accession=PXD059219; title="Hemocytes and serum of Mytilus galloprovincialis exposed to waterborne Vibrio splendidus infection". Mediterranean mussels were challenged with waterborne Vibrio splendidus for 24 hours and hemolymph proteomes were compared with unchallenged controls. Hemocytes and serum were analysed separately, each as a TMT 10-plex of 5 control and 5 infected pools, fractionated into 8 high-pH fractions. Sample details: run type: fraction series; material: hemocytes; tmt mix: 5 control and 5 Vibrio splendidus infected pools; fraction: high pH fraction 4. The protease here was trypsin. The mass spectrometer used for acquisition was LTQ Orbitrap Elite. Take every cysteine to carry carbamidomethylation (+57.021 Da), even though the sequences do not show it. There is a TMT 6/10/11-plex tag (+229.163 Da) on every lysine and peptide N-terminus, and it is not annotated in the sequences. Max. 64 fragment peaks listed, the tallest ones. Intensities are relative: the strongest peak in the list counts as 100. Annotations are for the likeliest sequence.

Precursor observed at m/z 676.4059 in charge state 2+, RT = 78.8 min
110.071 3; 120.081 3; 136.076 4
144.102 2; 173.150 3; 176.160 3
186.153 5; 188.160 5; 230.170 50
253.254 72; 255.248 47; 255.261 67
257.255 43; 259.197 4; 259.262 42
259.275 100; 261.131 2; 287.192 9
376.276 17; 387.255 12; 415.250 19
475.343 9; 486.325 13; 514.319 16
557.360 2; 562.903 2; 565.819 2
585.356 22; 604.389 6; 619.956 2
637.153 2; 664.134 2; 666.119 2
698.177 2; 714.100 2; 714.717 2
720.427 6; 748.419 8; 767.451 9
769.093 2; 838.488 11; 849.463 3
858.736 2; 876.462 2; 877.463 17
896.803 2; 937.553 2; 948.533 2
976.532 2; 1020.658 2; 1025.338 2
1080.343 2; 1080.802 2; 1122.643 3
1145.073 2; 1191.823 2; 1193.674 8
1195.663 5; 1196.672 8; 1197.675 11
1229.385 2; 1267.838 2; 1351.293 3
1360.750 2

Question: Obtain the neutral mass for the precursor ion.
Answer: Neutral mass = 2 × (m/z − 1.00728) = 1350.797 Da.

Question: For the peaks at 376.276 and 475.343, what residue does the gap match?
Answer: The two peaks differ by 99.067; this matches valine (V), residue mass 99.068.

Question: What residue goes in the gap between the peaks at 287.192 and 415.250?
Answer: The interval measures 128.058 and matches glutamine (Q), residue mass 128.059.

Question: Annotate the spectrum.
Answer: 136.076 is imm Y, 230.170 is tag ion, 259.197 is a_1, 287.192 is b_1, 376.276 is y_1, 387.255 is a_2, 415.250 is b_2, 475.343 is y_2, 486.325 is a_3, 514.319 is b_3, 557.360 is a_4, 585.356 is b_4, 604.389 is y_3, 720.427 is a_5, 748.419 is b_5, 767.451 is y_4, 838.488 is y_5, 849.463 is a_6, 877.463 is b_6, 937.553 is y_6, 948.533 is a_7, 976.532 is b_7

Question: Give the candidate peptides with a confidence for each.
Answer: {"GQVAYEVK": "99%"}